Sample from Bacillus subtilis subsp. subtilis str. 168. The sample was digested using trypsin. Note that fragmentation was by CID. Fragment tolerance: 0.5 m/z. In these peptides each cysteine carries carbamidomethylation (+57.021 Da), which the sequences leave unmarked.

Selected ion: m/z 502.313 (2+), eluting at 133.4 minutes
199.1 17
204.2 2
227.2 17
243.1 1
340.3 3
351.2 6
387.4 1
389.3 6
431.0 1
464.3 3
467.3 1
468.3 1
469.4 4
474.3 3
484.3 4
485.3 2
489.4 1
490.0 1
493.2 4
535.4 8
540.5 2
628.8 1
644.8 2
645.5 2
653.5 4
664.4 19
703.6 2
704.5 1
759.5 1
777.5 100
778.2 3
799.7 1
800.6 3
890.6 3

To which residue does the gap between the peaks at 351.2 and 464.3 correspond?
For a gap of 113.1, the match is leucine or isoleucine (L/I), with residue mass 113.1.

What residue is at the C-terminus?
Lysine [K].

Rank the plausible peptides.
LLLEALFGK (99%)

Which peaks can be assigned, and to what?
777.5 y7, 664.4 y6, 227.2 b2, 199.1 a2, 535.4 y5, 389.3 y7++, 351.2 y3, 653.5 b6, 469.4 b4, 340.3 b3, 890.6 y8, 800.6 b7, 464.3 y4, 540.5 b5, 204.2 y2, 759.5 y7-H2O

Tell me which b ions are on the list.
b2, b3, b4, b5, b6 and b7.